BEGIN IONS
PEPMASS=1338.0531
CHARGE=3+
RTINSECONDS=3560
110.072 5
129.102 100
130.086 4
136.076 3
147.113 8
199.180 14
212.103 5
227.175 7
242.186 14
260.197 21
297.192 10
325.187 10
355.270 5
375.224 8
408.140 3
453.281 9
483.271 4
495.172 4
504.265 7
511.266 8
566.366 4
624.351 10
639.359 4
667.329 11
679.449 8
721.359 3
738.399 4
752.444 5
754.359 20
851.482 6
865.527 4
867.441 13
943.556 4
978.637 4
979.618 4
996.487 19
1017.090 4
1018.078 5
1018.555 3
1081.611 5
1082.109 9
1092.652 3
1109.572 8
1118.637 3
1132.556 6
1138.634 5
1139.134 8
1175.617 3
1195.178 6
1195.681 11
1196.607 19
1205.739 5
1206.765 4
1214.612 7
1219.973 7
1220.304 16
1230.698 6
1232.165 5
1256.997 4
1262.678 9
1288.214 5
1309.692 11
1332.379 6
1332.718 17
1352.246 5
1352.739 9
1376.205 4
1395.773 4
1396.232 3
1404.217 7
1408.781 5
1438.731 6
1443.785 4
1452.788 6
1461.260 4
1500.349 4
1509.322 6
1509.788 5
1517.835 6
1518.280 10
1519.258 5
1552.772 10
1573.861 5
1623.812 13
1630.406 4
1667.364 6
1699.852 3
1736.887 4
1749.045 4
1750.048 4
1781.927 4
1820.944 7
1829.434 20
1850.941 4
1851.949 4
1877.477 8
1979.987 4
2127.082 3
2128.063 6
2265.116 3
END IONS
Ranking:
1) ILKPGGIWINLGPLLYHFENLANELSIELSYEDIK [99%]
Mods: none
Formula: C189H291N43O53
Theoretical neutral mass: 4011.1397 Da
Precursor mass error: -0.6 ppm
Bonds covered: 26 of 34
Protein's organism: Homo sapiens
Residues whose order the peaks leave open: P4-G6, I9-N10, G12-Y16
Assignments: {"imm(H)": 110.07, "y1-H2O": 129.10, "y1-NH3": 130.09, "imm(Y)": 136.08, "y1": 147.11, "a2": 199.18, "internal PGG": 212.10, "b2": 227.18, "y2-H2O": 242.19, "y2": 260.20, "internal PGGI": 325.19, "b3": 355.27, "y3": 375.22, "internal YED": 408.14, "internal SYED": 495.17, "y4": 504.27, "internal PGGIW": 511.27, "b6": 566.37, "internal PLLYH": 624.35, "y5": 667.33, "b7": 679.45, "y6": 754.36, "b8": 865.53, "y7": 867.44, "b17^2": 943.56, "y8": 996.49, "b18^2": 1017.09, "b19^2": 1081.61, "b19^2 M+1": 1082.11, "b10": 1092.65, "y9": 1109.57, "y19^2": 1132.56, "b20^2": 1138.63, "b20^2 M+1": 1139.13, "b21^2": 1195.18, "b21^2 M+1": 1195.68, "y10": 1196.61, "b11": 1205.74, "y32^3": 1219.97, "y32^3 M+1": 1220.30, "b22^2": 1230.70, "y11": 1309.69, "precursor-NH3^3": 1332.38, "precursor-NH3^3 M+1": 1332.72, "b24^2": 1352.25, "b24^2 M+1": 1352.74, "y24^2": 1404.22, "b25^2": 1408.78, "y12": 1438.73, "b26-NH3^2": 1443.79, "y13": 1552.77, "y14": 1623.81, "y28^2": 1667.36, "y15": 1736.89, "b16": 1749.05, "b16 M+1": 1750.05, "y32-NH3^2": 1820.94, "y32^2": 1829.43, "y16": 1850.94, "y16 M+1": 1851.95, "y17": 1979.99}

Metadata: Material from Homo sapiens was analysed. Cleaved with trypsin. Tandem mass spectra were obtained by HCD.